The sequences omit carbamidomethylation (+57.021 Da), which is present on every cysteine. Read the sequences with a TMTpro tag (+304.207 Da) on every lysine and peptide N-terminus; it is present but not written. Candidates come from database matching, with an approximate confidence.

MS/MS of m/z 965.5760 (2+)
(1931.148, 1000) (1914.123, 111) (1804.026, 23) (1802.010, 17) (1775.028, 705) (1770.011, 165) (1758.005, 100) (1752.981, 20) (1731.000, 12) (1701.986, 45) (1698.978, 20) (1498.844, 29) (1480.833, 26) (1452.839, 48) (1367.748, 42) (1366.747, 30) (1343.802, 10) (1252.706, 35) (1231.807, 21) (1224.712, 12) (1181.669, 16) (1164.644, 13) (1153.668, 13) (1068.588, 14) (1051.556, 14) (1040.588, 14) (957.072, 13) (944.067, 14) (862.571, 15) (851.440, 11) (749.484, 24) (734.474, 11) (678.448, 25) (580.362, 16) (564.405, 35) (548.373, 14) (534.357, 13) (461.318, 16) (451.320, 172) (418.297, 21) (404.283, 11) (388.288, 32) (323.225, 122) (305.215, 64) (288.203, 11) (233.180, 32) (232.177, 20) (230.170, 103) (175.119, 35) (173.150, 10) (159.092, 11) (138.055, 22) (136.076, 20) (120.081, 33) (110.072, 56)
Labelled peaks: y1 (451.32); y2 (564.41); y3 (678.45); y4 (749.48); y5 (862.57); b1 (461.32); b6 (1068.59); b7 (1181.67); b8 (1252.71); b9 (1366.75); b4-NH3 (851.44); b6-NH3 (1051.56); b7-NH3 (1164.64); a6 (1040.59); a7 (1153.67); a8 (1224.71); p-NH3²⁺ (957.07); F immonium (120.08); whole tag (305.22); b9 iso1 (1367.75)
ID: REFMTVLANIK - high
Precursor error: +0.4 ppm | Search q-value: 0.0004 | Organism: Python bivittatus | Measured neutral mass: 1929.137 Da

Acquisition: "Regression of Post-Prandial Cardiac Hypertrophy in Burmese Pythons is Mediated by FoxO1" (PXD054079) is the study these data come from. Material from Python bivittatus was analysed. Sample conditions: material: heart ventricle tissue; mixed: pooled feeding timepoints (TMT multiplex). The digestion used trypsin. Instrument = Q Exactive HF-X. Fragment peaks have been charge-reduced to 1+ wherever their charge could be determined.